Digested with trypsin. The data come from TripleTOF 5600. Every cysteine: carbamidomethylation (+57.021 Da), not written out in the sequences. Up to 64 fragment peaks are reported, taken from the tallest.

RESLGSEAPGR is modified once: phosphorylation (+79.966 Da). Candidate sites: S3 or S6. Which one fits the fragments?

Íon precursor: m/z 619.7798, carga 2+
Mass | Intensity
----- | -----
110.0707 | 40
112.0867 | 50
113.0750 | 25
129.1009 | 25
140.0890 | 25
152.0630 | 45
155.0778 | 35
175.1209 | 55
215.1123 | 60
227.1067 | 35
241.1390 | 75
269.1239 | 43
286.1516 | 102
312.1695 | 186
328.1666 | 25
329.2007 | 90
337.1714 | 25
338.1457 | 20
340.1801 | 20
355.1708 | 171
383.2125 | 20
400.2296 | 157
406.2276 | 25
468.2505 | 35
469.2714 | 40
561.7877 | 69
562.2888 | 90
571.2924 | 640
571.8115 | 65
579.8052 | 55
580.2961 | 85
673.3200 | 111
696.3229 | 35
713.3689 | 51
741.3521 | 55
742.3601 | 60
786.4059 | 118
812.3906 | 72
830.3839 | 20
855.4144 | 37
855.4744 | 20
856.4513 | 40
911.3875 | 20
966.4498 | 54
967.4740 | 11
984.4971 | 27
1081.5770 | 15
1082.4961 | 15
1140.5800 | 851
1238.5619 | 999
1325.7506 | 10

RES[Phospho]LGSEAPGR, with S3 as the site. Ion evidence (y7++ at 337.1714, y7 at 673.3200 and y8 at 786.4059) fits S3, not S6.

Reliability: near certain, 99%
Ions assigned: {"175.1209": "y1", "400.2296": "y4", "673.3200": "y7", "337.1714": "y7++", "786.4059": "y8", "286.1516": "b2", "215.1123": "y2-NH3", "312.1695": "y3-NH3", "328.1666": "y7-H2O++", "269.1239": "b2-NH3", "355.1708": "b3-H3PO4", "468.2505": "b4-H3PO4", "741.3521": "b7-H3PO4", "812.3906": "b8-H3PO4", "966.4498": "b10-H3PO4", "112.0867": "immonium R-NH3"}